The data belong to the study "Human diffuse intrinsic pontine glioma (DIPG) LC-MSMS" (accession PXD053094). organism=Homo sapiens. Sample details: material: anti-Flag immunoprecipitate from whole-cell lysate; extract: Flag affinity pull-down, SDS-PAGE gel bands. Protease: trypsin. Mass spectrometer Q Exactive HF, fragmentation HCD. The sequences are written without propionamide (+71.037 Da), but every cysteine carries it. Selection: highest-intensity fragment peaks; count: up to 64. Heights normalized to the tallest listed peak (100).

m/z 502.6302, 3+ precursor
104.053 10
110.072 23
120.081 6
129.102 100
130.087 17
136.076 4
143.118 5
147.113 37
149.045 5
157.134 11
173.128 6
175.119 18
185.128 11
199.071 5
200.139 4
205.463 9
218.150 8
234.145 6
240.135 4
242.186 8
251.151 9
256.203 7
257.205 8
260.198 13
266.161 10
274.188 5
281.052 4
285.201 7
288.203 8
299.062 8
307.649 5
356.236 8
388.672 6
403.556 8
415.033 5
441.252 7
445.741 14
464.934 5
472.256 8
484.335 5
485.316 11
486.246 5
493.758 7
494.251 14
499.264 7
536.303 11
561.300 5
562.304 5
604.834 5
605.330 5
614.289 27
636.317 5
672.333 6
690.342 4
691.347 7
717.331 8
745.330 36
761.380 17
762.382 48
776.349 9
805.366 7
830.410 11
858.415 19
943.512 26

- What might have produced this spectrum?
  LALHKPPLHHQSK (confidence 0.99)

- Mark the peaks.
  imm H at 110.072, y1-H2O at 129.102, y1-NH3 at 130.087, y1 at 147.113, a2 at 157.134, b2 at 185.128, y2 at 234.145, y10(3+) at 403.556, y11(3+) at 441.252, y12(3+) at 464.934, y8(2+) at 472.256, y4 at 499.264, y9(2+) at 536.303, y10(2+) at 604.834, y10(2+) isotope at 605.330, y5 at 636.317, y8 at 943.512